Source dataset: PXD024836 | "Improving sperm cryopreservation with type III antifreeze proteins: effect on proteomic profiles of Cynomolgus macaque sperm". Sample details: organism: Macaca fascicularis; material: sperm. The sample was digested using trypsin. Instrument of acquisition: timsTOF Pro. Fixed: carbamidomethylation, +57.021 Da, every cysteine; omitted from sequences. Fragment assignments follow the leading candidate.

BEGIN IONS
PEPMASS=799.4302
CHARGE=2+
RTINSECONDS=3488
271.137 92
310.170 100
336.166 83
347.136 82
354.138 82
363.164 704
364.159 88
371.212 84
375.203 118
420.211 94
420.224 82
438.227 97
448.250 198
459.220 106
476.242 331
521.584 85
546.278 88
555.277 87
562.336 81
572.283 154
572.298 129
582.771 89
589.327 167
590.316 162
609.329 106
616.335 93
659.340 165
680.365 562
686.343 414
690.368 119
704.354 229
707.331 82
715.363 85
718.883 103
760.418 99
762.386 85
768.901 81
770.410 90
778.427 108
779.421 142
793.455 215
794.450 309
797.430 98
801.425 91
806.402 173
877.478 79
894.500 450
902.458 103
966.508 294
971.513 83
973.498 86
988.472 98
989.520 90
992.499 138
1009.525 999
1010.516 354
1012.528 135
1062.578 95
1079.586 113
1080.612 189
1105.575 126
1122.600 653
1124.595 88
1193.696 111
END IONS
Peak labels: 310.170 y2+ | 438.227 y3+ | 609.329 y4+ | 680.365 y5+ | 793.455 y6+ | 894.500 y7+ | 1009.525 y8+ | 1122.600 y9+ | 363.164 b3+ | 476.242 b4+ | 589.327 b5+ | 704.354 b6+ | 989.520 b9+ | 877.478 y7-NH3+ | 992.499 y8-NH3+ | 1105.575 y9-NH3+ | 459.220 b4-NH3+ | 572.298 b5-NH3+ | 686.343 b6-H2O+ | 971.513 b9-H2O+ | 448.250 a4+
First choice: TNFLIDTIAK(carb)QYK
How sure: 90%
Modifications: carbamylation on K10 | Elemental formula: C73H116N18O22 | Mass error: -3.3 ppm | Matched intensity: 54% | Backbone bonds with an ion: 9 of 12 | Order not fixed by the main ion series: T1-F3, Y12-K13